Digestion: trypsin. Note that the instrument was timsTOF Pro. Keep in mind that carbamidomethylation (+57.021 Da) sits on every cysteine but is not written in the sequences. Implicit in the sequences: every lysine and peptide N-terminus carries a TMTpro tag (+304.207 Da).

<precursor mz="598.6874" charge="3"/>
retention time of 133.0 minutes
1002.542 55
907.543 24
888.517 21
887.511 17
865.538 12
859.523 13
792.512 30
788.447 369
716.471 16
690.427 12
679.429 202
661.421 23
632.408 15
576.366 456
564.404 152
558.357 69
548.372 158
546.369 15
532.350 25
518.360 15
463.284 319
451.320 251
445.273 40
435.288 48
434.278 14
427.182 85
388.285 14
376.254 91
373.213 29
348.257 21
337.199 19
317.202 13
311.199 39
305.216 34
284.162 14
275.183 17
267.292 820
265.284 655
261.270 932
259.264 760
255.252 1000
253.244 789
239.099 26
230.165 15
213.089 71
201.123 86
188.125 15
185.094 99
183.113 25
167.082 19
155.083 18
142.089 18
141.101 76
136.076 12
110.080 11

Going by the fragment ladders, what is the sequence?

The neutral mass of the precursor (m/z 598.6874, 3+) is 1793.040 Da.

y ladder, read from the C-terminal end, beginning with water plus a proton (19.018):
y1 451.320: +432.302 = K(+304.21)
y2 564.404: +113.084 = L/I
y3 679.429: +115.025 = D
y4 792.512: +113.083 = L/I
y5 907.543: +115.031 = D
From the final y ion to the whole peptide (MH+): 886.50 = an unassigned stretch

We read the b series from the N-terminus, starting from a proton (1.007):
b1 376.254: +375.247 = A with the terminal +304.21
b2 463.284: +87.030 = S
b3 576.366: +113.082 = L/I
b5 788.447: +212.081 = maybe D + P; order not shown
b6 887.511: +99.064 = V
b7 1002.542: +115.031 = D

The steps fix ASL[212.081]VDLDLK, where a mass stands for residues that they leave open. Each L may be isoleucine.

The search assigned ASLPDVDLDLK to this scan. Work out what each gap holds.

- PD: calculated 212.080, observed 212.081
Its calculated mass is 1793.043 Da, and the precursor gives 1793.040.

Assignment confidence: 0.99
What each peak is: 576.366 b3, 788.447 b5, 463.284 b2, 451.320 y1, 679.429 y3, 548.372 a3, 564.404 y2, 376.254 b1, 427.182 int PDVD, 558.357 b3-H2O, 1002.542 b7, 435.288 a2, 445.273 b2-H2O, 305.216 cleaved tag, 792.512 y4, 907.543 y5, 661.421 y3-H2O, 348.257 a1, 887.511 b6, 859.523 a6